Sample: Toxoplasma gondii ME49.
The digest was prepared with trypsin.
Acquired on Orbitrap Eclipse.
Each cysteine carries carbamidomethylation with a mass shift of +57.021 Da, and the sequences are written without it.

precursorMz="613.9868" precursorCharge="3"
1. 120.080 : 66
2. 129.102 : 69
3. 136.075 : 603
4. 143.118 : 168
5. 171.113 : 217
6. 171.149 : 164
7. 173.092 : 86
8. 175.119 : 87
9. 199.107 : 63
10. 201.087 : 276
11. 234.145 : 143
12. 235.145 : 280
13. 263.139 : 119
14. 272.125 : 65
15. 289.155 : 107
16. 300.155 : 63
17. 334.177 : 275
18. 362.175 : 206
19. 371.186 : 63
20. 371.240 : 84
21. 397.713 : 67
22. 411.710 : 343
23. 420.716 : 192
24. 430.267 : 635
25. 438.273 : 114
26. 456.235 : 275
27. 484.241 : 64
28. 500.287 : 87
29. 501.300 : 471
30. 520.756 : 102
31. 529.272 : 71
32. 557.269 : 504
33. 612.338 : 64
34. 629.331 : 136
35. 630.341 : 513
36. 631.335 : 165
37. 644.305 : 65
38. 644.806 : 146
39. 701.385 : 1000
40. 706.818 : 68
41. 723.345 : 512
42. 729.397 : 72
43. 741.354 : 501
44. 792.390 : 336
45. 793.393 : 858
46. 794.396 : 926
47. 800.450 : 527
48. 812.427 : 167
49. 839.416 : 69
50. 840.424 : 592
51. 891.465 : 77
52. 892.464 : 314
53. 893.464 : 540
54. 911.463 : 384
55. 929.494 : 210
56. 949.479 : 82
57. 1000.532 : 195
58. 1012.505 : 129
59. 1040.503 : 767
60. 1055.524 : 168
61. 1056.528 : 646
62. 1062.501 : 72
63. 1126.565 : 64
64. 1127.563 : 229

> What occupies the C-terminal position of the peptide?
Lysine, K.

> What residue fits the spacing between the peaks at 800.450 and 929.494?
Taking the difference yields 129.044, in agreement with glutamate (E), residue mass 129.043.

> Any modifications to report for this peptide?
None to report.

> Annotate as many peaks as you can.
[(234.145, "y2+"), (430.267, "y4+"), (501.300, "y5+"), (630.341, "y6+"), (701.385, "y7+"), (800.450, "y8+"), (929.494, "y9+"), (1000.532, "y10+"), (557.269, "b5+"), (741.354, "b7+"), (371.186, "b7++"), (840.424, "b8+"), (420.716, "b8++"), (911.463, "b9+"), (456.235, "b9++"), (1040.503, "b10+"), (520.756, "b10++"), (129.102, "y1-H2O+"), (612.338, "y6-H2O+"), (723.345, "b7-H2O+"), (362.175, "b7-H2O++"), (411.710, "b8-H2O++"), (529.272, "a5+"), (812.427, "a8+"), (1012.505, "a10+"), (143.118, "internal VA-CO"), (171.113, "internal VA"), (173.092, "internal EA-CO"), (201.087, "internal EA"), (272.125, "internal EAA"), (300.155, "internal VAE"), (484.241, "internal PSVAE")]

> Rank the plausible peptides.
{"REEAAPSVAEVAEAPVSK": "firm"}

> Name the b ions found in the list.
b5, b7, b8, b9 and b10.

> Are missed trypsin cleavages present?
The peptide has 1, after R1.

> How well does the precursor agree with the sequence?
Referenced to the computed m/z of 613.9864, the error is +0.6 ppm.

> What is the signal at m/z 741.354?
Assignment for m/z 741.354: b7+, i.e. the first 7 residues (REEAAPS), charge 1+.